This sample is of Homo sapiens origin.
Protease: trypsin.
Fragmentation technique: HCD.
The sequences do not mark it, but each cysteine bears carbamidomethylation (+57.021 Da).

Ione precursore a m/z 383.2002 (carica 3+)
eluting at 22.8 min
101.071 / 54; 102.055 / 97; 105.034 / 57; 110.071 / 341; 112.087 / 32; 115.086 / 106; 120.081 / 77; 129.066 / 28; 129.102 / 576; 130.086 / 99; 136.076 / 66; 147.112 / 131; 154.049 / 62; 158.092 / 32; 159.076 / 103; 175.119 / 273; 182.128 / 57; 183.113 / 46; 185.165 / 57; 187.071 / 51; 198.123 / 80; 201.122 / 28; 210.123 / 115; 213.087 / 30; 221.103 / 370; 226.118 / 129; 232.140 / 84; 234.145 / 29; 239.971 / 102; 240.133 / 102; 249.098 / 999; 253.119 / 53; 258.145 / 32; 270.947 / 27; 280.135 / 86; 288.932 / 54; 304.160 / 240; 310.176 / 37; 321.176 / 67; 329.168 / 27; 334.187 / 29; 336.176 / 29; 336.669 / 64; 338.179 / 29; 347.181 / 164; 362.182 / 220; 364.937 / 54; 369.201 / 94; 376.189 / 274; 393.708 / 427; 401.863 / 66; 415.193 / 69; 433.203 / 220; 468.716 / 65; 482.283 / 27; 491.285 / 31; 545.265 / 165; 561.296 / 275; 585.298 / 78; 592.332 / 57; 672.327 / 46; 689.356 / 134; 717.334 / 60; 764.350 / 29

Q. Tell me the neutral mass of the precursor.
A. 1146.579 Da = 3 × (m/z − 1.00728).

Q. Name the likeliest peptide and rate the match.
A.
1) [-17.0265]-QHIPQKEER - 99%

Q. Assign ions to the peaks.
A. {"y1 +R": 175.12, "y2 +E": 304.16, "y3 +E": 433.20, "y4 +K": 561.30, "y5 +Q": 689.36, "y6^2 +P": 393.71, "b2 +[-17.0265]-QH": 249.10, "b3 +I": 362.18, "y1-NH3": 158.09, "y3-H2O": 415.19, "y5-NH3": 672.33, "y5-H2O^2": 336.18, "y5-NH3^2": 336.67, "a2": 221.10, "a3": 334.19, "internal PQ-CO": 198.12, "internal PQ": 226.12, "internal KE-H2O": 240.13, "internal KE": 258.15, "imm Q": 101.07, "imm E": 102.06, "imm H": 110.07, "imm R-NH3": 112.09}